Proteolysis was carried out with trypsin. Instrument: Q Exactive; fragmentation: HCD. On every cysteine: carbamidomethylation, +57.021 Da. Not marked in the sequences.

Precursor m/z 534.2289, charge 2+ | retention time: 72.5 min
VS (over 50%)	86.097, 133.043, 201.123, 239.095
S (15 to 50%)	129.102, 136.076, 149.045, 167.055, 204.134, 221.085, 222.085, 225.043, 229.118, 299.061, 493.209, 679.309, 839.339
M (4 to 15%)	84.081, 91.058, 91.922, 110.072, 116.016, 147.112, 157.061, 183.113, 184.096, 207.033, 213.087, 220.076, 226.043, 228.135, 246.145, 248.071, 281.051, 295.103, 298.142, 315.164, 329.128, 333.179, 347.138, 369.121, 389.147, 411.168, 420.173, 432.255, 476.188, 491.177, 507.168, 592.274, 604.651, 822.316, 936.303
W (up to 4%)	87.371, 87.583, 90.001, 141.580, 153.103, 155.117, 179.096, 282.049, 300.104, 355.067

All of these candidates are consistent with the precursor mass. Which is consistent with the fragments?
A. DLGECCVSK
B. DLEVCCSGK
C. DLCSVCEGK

C; DLCSVCEGK. For the b and y ions, the match counts are 4 for A, 5 for B and 11 for C.

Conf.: 99%
Assignments:
147.112  y1+
204.134  y2+
333.179  y3+
493.209  y4+
592.274  y5+
679.309  y6+
839.339  y7+
420.173  y7++
229.118  b2+
389.147  b3+
476.188  b4+
129.102  y1-H2O+
315.164  y3-H2O+
822.316  y7-NH3+
411.168  y7-H2O++
201.123  a2+
220.076  int(CS-CO)
248.071  int(CS)
329.128  int(CSV-H2O)
347.138  int(CSV)
507.168  int(CSVC)
84.081  immonium K-NH3
86.097  immonium L/I
133.043  immonium C(cam)